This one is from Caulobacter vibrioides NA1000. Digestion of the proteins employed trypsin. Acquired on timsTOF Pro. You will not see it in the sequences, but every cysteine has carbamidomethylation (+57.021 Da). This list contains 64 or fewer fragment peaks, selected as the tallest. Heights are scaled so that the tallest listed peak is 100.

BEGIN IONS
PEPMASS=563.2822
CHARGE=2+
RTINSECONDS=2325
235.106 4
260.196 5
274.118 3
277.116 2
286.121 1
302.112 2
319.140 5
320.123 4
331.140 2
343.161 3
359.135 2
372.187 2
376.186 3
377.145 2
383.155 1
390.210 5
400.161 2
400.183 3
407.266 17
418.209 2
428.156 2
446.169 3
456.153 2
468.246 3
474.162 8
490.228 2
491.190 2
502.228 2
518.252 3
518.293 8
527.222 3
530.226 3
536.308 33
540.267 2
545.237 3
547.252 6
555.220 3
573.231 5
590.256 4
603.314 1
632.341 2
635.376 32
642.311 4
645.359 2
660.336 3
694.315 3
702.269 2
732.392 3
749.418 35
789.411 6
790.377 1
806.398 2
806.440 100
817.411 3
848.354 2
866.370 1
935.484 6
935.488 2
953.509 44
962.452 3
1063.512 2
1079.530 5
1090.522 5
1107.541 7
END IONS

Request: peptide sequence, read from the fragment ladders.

The 2+ precursor at m/z 563.2822 corresponds to a neutral mass of 1124.550 Da.

Reading the y ions from the C-terminus, with water plus a proton (19.018) as the start:
y2 260.196: +241.178 = a gap consistent with K + L/I
y3 407.266: +147.070 = F
y4 536.308: +129.042 = E
y5 635.376: +99.068 = V
y6 749.418: +114.042 = N
y7 806.440: +57.022 = G
y8 953.509: +147.069 = F
From: last y ion; to: whole peptide (MH+); difference: 172.05 = a gap consistent with D + G

b ladder, read from the N-terminal end, beginning with a proton (1.007):
b ion 320.123: +319.116 = a gap, left open
b ion 377.145: +57.022 = G
b ion 491.190: +114.045 = N
b ion 590.256: +99.066 = V
b ion 866.370: +276.114 = a gap consistent with E + F
The last b ion falls 241.18 short of MH+ minus water, which corresponds to a gap consistent with K + L/I

Reading, N- to C-terminus: <gap 172.05>FGNVEF<gap 241.178> (unresolved stretches are given as masses).

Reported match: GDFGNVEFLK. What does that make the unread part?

GD accounts for the 172.05 gap (calc. 172.048).
LK accounts for the 241.178 gap (calc. 241.179).
Calculated mass 1124.550 Da; observed 1124.550 Da.

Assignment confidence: 99%
Assignments: 260.20: y2 | 277.12: int EF | 302.11: b3-H2O | 319.14: int FGN | 320.12: b3 | 343.16: int NVE | 359.14: b4-H2O | 376.19: int VEF | 377.15: b4 | 400.18: int GNVE | 407.27: y3 | 418.21: int FGNV | 474.16: b5-NH3 | 490.23: int NVEF | 491.19: b5 | 518.29: y4-H2O | 536.31: y4 | 573.23: b6-NH3 | 590.26: b6 | 635.38: y5 | 702.27: b7-NH3 | 732.39: y6-NH3 | 749.42: y6 | 789.41: y7-NH3 | 806.44: y7 | 848.35: b8-H2O | 866.37: b8 | 953.51: y8